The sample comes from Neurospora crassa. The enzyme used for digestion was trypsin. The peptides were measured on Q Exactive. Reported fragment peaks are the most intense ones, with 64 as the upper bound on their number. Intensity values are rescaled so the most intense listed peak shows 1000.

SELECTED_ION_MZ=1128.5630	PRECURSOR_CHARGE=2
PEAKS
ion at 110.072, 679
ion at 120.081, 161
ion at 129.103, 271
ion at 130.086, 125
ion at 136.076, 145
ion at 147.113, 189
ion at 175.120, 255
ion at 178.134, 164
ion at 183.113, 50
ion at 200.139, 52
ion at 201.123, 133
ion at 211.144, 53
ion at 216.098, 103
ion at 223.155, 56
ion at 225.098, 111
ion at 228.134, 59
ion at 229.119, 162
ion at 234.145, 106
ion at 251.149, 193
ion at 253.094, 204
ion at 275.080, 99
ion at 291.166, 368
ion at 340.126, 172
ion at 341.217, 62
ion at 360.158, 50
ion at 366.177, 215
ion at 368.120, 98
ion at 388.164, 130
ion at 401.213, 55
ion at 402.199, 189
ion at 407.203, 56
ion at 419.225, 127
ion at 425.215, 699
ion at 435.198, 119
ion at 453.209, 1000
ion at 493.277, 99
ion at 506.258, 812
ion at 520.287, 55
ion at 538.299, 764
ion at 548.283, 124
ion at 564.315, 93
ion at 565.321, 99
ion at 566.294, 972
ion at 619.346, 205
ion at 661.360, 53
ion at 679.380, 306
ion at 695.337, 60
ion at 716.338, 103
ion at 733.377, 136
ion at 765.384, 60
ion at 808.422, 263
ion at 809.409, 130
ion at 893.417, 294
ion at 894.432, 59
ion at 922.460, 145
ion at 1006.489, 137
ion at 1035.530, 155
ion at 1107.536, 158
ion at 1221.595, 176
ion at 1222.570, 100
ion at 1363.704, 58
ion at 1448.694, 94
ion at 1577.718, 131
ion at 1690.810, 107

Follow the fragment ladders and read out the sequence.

Given a precursor m/z of 1128.5630 and a charge of 2+, the neutral mass equals 2255.111 Da.

y-ion ladder, read starting at the C-terminus, from H2O plus a proton (19.018):
y1 147.113: +128.095 = K
y2 234.145: +87.032 = S
y3 291.166: +57.021 = G
y4 419.225: +128.059 = Q
y5 506.258: +87.033 = S
y6 619.346: +113.088 = L/I
y7 733.377: +114.031 = N
y8 893.417: +160.040 = C(+57.02)
y9 1006.489: +113.072 = L/I
y10 1107.536: +101.047 = T
y11 1221.595: +114.059 = N
Final y -> MH+: 1034.52 = a gap that this step does not resolve

The b-ion series, read from the N-terminus, with a start of 1.007 (one proton):
b2 201.123: +200.116 = a mass that would fit L/I + S, or T + V
b4 453.209: +252.086 = a mass that would fit D + H
b5 566.294: +113.085 = L/I
b6 679.380: +113.086 = L/I
b7 808.422: +129.042 = E
b8 922.460: +114.038 = N
b9 1035.530: +113.070 = L/I
b? 1363.704: +328.174 = a gap that this step does not resolve

That gives [200.116][252.086]LLENLNTLC(cam)NLSQGSK; these steps do not settle the rest. Leu and Ile weigh the same, so both are written L.

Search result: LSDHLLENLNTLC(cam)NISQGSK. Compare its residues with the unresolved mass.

- LS: calculated 200.116, observed 200.116
- DH: calculated 252.086, observed 252.086
Peptide mass: 2255.122 Da (calculated).

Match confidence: 99%
Identified fragments:
m/z 147.113: y1
m/z 234.145: y2
m/z 291.166: y3
m/z 419.225: y4
m/z 506.258: y5
m/z 619.346: y6
m/z 733.377: y7
m/z 893.417: y8
m/z 1006.489: y9
m/z 1107.536: y10
m/z 1221.595: y11
m/z 1448.694: y13
m/z 1690.810: y15
m/z 201.123: b2
m/z 453.209: b4
m/z 566.294: b5
m/z 679.380: b6
m/z 808.422: b7
m/z 922.460: b8
m/z 1035.530: b9
m/z 1363.704: b12
m/z 129.103: y1-H2O
m/z 130.086: y1-NH3
m/z 401.213: y4-H2O
m/z 402.199: y4-NH3
m/z 716.338: y13-NH3(2+)
m/z 183.113: b2-H2O
m/z 435.198: b4-H2O
m/z 548.283: b5-H2O
m/z 661.360: b6-H2O
m/z 425.215: a4
m/z 538.299: a5
m/z 200.139: int NL-CO
m/z 216.098: int NT
m/z 223.155: int HL-CO
m/z 225.098: int DH-CO
m/z 228.134: int NL
m/z 251.149: int HL
m/z 253.094: int DH
m/z 275.080: int C(cam)N
m/z 340.126: int SDH
m/z 366.177: int DHL
m/z 388.164: int LC(cam)N
m/z 493.277: int HLLE
m/z 110.072: H immonium